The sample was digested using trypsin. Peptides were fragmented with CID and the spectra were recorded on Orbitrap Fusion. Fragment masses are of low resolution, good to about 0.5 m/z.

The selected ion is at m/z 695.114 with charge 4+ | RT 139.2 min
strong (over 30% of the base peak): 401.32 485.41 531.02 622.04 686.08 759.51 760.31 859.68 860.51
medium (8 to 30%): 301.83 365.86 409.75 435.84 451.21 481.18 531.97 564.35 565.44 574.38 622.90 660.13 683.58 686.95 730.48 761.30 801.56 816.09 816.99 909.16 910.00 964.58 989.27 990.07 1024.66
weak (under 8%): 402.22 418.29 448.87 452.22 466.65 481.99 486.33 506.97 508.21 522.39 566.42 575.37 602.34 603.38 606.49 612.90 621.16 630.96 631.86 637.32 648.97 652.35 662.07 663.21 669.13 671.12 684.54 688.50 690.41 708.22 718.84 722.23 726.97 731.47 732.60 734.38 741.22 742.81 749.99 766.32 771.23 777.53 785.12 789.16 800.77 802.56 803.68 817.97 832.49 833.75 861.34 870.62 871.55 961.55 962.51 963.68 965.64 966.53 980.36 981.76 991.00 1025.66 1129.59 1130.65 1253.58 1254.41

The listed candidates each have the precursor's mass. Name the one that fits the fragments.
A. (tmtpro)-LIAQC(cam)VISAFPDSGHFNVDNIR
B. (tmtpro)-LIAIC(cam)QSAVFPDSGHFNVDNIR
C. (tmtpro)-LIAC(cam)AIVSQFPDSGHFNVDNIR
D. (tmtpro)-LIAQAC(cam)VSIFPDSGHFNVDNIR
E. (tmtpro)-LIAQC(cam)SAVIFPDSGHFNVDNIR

Choice D ((tmtpro)-LIAQAC(cam)VSIFPDSGHFNVDNIR).

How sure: 0.99
Ion assignments: 301.83: b3²⁺; 365.86: y6²⁺ or b4²⁺; 401.32: b5²⁺; 418.29: b1; 574.38: a3 or b8²⁺; 602.34: b3; 603.38: b3+i; 637.32: y11²⁺; 683.58: y18³⁺; 686.08: y12²⁺; 730.48: y6 or b4; 759.51: y13²⁺; 801.56: b5; 802.56: b5+i; 816.09: y14²⁺; 859.68: y15²⁺; 909.16: y16²⁺; 961.55: b6; 989.27: y17²⁺; 1024.66: y18²⁺ or b16²⁺; 1129.59: b8-H2O; 1130.65: b8-H2O+i